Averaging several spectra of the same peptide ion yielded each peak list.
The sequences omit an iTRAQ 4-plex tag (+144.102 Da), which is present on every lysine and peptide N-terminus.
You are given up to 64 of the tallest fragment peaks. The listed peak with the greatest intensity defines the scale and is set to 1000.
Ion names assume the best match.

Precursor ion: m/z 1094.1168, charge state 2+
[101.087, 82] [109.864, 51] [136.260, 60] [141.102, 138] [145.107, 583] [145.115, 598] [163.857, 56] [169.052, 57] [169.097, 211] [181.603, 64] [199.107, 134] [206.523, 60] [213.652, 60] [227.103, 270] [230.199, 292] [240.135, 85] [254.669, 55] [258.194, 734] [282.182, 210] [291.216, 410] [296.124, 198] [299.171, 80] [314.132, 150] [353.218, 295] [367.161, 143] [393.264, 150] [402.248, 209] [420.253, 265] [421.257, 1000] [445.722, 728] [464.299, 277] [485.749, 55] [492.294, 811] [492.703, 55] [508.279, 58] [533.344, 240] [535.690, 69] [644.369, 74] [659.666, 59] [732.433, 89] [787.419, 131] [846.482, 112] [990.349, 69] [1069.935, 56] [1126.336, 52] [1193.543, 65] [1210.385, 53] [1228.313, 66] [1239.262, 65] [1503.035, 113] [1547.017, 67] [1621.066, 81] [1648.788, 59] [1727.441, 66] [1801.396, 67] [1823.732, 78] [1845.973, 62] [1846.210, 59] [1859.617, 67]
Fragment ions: 291.216: y1 +K; 420.253: y2 +E; 533.344: y3 +I; 732.433: y5 +AQ; 846.482: y6 +N; 258.194: b1 +L; 421.257: b2 +Y; 492.294: b3 +A; 402.248: y2-H2O; 644.369: y4-NH3; 787.419: b6-H2O; 230.199: a1; 393.264: a2; 464.299: a3; 141.102: internal-AP-CO; 169.097: internal-AP; 199.107: internal-PE-CO; 227.103: internal-PE; 240.135: internal-APA; 282.182: internal-PAL; 296.124: internal-PES-H2O; 299.171: internal-ALN; 314.132: internal-PES; 353.218: internal-APAL; 145.107: intact tag
Assignment: LYAPESAPALALNAQIEK
Certainty: strong
Molecular formula: C94[13C]6H163N23[15N]2O29
Theoretical neutral mass: 2186.2191 Da
Explained intensity: 67%
Backbone bonds with an ion: 8 of 17
Protein match: Photosystem I reaction center subunit III, chloroplastic (PSAF, Q9SHE8)
Location: 98-115

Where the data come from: Sample species: Arabidopsis thaliana. Fragmentation method: HCD.